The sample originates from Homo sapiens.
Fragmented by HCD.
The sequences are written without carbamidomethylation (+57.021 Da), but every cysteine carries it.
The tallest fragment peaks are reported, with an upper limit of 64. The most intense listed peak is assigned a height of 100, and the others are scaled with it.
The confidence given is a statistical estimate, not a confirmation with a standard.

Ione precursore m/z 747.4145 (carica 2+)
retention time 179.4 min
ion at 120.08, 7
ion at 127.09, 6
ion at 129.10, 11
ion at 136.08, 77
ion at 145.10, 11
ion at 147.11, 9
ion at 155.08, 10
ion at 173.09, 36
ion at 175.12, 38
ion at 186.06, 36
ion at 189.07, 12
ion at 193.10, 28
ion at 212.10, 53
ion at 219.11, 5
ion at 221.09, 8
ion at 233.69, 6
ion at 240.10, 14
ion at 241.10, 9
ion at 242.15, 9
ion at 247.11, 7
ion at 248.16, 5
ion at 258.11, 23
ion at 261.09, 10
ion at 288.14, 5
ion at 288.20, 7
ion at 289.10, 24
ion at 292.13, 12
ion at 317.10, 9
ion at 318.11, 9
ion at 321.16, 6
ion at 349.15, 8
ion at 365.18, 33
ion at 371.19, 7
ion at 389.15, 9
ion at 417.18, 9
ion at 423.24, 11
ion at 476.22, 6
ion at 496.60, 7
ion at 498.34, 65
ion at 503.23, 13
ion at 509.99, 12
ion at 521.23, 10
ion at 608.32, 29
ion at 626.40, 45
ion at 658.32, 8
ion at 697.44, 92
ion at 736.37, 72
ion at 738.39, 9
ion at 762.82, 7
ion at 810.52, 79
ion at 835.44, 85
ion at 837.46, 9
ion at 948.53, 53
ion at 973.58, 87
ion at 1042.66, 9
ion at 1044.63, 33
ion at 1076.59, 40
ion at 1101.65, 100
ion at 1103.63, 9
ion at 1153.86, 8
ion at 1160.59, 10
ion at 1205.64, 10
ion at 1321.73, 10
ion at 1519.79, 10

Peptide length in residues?
14 residues long.

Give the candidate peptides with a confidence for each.
ATGYGAYLAQPLLR [secure, 99%]

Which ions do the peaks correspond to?
immonium Y (136.08) | a2 (145.10) | b2-H2O (155.08) | b2 (173.09) | y1 (175.12) | internal GY-CO (193.10) | b3-H2O (212.10) | internal GY (221.09) | y2 (288.20) | internal YGA (292.13) | internal GYGA (349.15) | y4 (498.34) | b6-H2O (503.23) | b6 (521.23) | y5 (626.40) | y6 (697.44) | y7 (810.52) | y8 (973.58) | y9 (1044.63) | y10 (1101.65) | y12 (1321.73)
Looks chimeric with: VGMEQLVQNATFR, 2+, precursor 746.89. Ions: b3 (288.14) | b4 (417.18) | y3 (423.24) | b6 (658.32) | y6 (736.37) | y7 (835.44) | y8 (948.53) | y9 (1076.59) | y10 (1205.64)